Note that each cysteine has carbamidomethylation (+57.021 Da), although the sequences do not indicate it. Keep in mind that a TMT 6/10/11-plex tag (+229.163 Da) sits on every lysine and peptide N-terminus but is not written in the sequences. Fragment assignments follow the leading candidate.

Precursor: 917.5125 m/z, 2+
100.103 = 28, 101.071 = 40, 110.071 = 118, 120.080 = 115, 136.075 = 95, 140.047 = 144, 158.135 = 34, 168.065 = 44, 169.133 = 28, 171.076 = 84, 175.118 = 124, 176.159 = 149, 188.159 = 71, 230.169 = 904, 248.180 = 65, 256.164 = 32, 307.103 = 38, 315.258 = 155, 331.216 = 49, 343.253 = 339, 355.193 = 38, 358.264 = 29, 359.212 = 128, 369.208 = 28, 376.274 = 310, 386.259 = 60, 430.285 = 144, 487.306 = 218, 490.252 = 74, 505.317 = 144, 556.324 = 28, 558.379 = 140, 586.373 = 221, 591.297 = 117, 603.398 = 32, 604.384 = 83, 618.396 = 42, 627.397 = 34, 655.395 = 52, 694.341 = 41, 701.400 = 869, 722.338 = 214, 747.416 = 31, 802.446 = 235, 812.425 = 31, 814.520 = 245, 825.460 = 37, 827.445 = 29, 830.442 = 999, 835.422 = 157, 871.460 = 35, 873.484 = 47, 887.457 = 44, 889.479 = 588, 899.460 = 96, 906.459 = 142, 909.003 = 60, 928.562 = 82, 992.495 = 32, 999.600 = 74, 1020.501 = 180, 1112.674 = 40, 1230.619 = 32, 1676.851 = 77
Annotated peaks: y1+ 376.274; y2+ 505.317; y3+ 604.384; y5+ 814.520; y6+ 928.562; y7+ 999.600; y8+ 1112.674; b1+ 359.212; b2+ 490.252; b3+ 591.297; b4+ 722.338; b5+ 835.422; b6+ 906.459; b7+ 1020.501; y1-H2O+ 358.264; y2-H2O+ 487.306; y3-H2O+ 586.373; a1+ 331.216; a4+ 694.341; precursor-NH3++ 909.003; intact tag 230.169
Putative peptide: EMTMIANPLVEK [secure, 99%]
Modified residues: only the fixed ones; Share of listed intensity explained: 39%; Bonds covered: 10 of 11; Taxon: Nematostella vectensis; Residues the ladder does not order: P8-L9

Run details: The biological material was derived from Nematostella vectensis. Proteins were digested with trypsin. Instrument = Q Exactive.